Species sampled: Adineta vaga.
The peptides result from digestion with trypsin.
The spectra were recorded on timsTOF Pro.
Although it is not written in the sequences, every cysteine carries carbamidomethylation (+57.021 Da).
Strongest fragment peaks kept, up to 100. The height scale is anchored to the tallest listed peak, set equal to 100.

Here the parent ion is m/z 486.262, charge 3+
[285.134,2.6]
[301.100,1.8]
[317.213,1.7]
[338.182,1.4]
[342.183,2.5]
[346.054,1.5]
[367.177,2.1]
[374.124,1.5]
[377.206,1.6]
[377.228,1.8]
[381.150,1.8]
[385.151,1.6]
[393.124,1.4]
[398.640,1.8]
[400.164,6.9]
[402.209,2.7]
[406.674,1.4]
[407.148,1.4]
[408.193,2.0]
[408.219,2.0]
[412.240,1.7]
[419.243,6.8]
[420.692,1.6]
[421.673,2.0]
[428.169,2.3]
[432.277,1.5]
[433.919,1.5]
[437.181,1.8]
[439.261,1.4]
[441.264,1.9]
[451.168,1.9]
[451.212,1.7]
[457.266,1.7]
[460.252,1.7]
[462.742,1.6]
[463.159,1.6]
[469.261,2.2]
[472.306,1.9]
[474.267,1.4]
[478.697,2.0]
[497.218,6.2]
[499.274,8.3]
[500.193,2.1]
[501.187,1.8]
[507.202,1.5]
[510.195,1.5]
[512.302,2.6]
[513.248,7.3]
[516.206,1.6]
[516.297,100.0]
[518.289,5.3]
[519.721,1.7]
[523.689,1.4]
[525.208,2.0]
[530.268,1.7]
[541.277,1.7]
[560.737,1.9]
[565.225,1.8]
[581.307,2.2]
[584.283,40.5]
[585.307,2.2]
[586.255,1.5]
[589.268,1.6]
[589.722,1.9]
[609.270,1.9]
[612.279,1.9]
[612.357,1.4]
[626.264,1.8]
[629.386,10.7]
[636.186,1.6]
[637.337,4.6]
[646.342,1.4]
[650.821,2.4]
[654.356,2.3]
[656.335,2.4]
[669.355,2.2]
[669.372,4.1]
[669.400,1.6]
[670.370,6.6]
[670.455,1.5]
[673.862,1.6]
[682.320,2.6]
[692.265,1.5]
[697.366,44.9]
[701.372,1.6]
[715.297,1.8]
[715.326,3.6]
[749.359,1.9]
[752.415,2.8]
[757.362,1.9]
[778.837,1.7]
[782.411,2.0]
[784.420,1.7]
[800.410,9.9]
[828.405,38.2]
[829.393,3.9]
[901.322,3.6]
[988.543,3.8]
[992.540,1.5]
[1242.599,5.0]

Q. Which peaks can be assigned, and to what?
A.
516.297 → y(4)
697.366 → b(6)
584.283 → b(5)
828.405 → b(7)
629.386 → y(5)
800.410 → a(7)
499.274 → y(4)-17
513.248 → internal IFHD
400.164 → internal FHD
419.243 → y(3)
497.218 → internal HDIM
669.372 → a(6)
988.543 → y(8)
285.134 → internal FH
342.183 → internal MIP
469.261 → b(4)
585.307 → b(10)^2+
441.264 → a(4)
612.357 → y(5)-17

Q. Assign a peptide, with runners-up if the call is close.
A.
* AIFHDIMIPMIR 90%

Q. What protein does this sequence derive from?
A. Extended synaptotagmin-2 (EDS130_LOCUS17212, A0A814KAI2, Adineta ricciae), residues 160 to 171 (shared; other genes: 1).

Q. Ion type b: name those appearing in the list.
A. b4, b5, b6, b7 and b10.

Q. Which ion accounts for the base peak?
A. It is y(4) at m/z 516.297: the last 4 residues (PMIR), charge 1+.

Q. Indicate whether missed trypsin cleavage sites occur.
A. Missed sites: 0.